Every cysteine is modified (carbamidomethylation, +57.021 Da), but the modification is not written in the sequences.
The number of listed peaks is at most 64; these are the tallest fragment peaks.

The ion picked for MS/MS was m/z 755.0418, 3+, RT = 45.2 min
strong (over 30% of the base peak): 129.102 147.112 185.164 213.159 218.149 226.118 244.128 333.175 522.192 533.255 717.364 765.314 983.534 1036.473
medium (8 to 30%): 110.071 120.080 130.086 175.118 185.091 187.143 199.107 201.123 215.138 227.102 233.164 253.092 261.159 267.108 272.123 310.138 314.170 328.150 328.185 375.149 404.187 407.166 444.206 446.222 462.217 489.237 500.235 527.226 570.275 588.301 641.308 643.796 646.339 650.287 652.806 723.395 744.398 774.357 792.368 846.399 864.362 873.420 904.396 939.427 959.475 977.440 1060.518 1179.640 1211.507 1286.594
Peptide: IVDKPGDHDPETLEAIAEN(deam)AK [very strong, 99%]
Modifications: deamidation on N19
Molecular formula: C97H155N25O37
Matched intensity: 52%
Protein: CCA tRNA nucleotidyltransferase 1, mitochondrial (TRNT1, Q96Q11)
Position in protein: 208-228
Taxon: Homo sapiens
Residues the ladder does not order: I1-V2, K4-D9, P10-T12, L13-A15
Peak annotations: y(1) (147.112) | y(2) (218.149) | y(3) (333.175) | y(4) (462.217) | y(5) (533.255) | y(6) (646.339) | b(2) (213.159) | b(3) (328.185) | b(9)²⁺ (489.237) | b(12)²⁺ (652.806) | y(1)-H2O (129.102) | y(1)-NH3 (130.086) | y(2)-NH3 (201.123) | y(4)-H2O (444.206) | b(12)-H2O (1286.594) | b(12)-H2O²⁺ (643.796) | a(2) (185.164) | internal-PET-H2O (310.138) | internal-LEA (314.170) | internal-PET (328.150) | internal-PGDH (407.166) | internal-PGDHD (522.192) | internal-PETLE (570.275) | internal-PETLEA (641.308) | immonium H (110.071)

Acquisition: Origin (species): Homo sapiens. Conditions of this sample: clinical group: histologically normal; time: adult; material: CD8+ T cells; extract: basic reversed-phase peptide fractionation; method: basic reversed-phase fractionation, LTQ Orbitrap Elite; fraction: 20. The proteins had been digested by trypsin. Fragmentation mode: HCD.